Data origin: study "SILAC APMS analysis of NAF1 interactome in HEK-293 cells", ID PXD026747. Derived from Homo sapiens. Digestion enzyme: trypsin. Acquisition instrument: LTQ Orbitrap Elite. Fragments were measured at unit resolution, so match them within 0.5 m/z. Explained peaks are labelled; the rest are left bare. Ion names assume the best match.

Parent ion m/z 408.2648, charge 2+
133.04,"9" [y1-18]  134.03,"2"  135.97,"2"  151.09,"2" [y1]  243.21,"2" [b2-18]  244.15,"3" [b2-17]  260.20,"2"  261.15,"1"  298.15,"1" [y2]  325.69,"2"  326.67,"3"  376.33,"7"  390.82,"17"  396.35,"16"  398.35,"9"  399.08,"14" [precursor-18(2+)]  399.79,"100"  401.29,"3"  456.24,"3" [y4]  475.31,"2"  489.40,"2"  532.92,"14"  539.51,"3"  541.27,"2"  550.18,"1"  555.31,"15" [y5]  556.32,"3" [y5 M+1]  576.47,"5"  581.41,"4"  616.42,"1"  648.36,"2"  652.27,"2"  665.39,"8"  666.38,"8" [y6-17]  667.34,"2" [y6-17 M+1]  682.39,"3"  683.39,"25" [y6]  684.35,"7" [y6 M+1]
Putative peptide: K[Label:2H(4)]QVTGFK[Label:2H(4)]
Chance of being right: 99%
Mods: a SILAC label on K1 and a SILAC label on K7
Chemical formula: C37H54[2H]8N10O10
Monoisotopic mass: 814.5153 Da
Precursor mass error: -0.3 ppm
Intensity explained: 31%
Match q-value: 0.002
Protein: Sorting nexin-18 (SNX18, Q96RF0)
Protein positions: 455-461
Taxon: Homo sapiens
Neutral mass: 814.515 Da
Order not fixed by the main ion series: T4-G5